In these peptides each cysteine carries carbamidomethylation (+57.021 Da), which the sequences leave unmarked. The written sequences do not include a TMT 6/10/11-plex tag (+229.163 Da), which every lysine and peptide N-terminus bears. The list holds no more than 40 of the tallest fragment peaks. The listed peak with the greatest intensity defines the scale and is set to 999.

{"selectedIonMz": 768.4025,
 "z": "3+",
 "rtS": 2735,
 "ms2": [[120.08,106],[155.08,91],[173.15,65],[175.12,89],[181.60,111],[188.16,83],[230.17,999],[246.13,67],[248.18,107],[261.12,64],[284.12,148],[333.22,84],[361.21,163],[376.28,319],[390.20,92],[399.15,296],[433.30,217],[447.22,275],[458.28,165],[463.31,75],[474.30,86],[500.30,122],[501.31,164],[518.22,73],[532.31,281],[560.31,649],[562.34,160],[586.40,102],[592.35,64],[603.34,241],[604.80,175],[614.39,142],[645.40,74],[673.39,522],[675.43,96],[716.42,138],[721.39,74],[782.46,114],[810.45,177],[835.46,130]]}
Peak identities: 376.28 y1 +K | 433.30 y2 +G | 562.34 y3 +E | 675.43 y4 +L | 835.46 y5 +C | 390.20 b1 +C | 447.22 b2 +G | 560.31 b3 +I | 673.39 b4 +I | 810.45 b5 +H | 604.80 b9(2+) | 532.31 a3 | 645.40 a4 | 782.46 a5 | 155.08 int. PG | 284.12 int. PGE | 399.15 int. PGED | 120.08 imm. F | 230.17 tag ion
Rank 1: CGIIHPGEDFLCLEGK 0.50; else CGILHPGEDFLCLEGK 0.50
Leucine and isoleucine cannot be told apart here.
Observed mass: 2302.186 Da

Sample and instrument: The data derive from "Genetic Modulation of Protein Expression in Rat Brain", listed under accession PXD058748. The biological material was derived from Rattus norvegicus. Sample conditions: material: whole brain. Digest: trypsin. The spectra come from Orbitrap Fusion, and fragmentation was by HCD.